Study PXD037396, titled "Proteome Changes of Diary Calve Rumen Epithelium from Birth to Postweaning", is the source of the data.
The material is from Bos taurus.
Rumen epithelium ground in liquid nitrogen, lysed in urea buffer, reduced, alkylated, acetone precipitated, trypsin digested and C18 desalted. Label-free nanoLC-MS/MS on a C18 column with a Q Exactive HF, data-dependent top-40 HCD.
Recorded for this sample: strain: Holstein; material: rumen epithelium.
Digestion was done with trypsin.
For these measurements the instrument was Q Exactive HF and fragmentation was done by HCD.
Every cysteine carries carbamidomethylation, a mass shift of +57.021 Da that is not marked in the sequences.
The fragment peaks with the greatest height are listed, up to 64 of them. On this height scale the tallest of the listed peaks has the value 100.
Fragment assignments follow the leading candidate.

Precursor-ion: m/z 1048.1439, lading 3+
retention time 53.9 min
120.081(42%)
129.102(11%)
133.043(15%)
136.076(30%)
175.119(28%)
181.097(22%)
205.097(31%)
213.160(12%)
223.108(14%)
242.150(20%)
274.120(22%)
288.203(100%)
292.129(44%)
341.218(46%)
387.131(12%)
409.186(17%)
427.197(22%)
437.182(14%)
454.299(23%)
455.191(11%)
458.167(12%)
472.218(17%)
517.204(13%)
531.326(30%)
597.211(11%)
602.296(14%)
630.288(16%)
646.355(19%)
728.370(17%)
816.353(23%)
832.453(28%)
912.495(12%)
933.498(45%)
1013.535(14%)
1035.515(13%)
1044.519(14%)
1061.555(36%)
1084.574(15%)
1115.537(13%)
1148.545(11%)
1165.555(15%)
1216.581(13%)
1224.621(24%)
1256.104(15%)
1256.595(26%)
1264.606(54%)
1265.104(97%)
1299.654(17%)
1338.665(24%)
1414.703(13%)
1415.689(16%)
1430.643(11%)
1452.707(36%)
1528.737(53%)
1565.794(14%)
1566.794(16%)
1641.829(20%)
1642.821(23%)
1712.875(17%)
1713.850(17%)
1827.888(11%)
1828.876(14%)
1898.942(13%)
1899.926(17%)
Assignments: 288.203: y2 | 1265.104: y22++ isotope | 1264.606: y22++ | 933.498: y8 | 292.129: b3 | 120.081: imm. F | 1061.555: y9 | 1452.707: y12 | 205.097: b2 | 136.076: imm. Y | 531.326: y4 | 175.119: y1 | 832.453: y7 | 1256.595: y22-NH3++ isotope | 1224.621: y10 | 1338.665: y11 | 427.197: a4 | 274.120: b3-H2O | 242.150: int(GIA) | 646.355: y5 | 1712.875: y14 | 1566.794: y13 isotope | 630.288: int(PTTCGI) | 1256.104: y22-NH3++ | 133.043: imm. C(cam) | 1165.555: y20++ | 1565.794: y13 | 1828.876: y15 isotope | 437.182: b4-H2O | 517.204: int(PTTCG) | 1898.942: y16 | 597.211: b5-H2O | 455.191: b4 | 1827.888: y15
Best match: FGSYCPTTCGIADFLNNYQTSVDKDLR
Chance of being right: 0.99
Monoisotopic mass: 3141.4172 Da; Error: -2.3 ppm; Backbone bonds with an ion: 19 of 26; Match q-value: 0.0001; From protein: Fibrinogen gamma-B chain (FGG, P12799); Location: 39-65; Organism: Bos taurus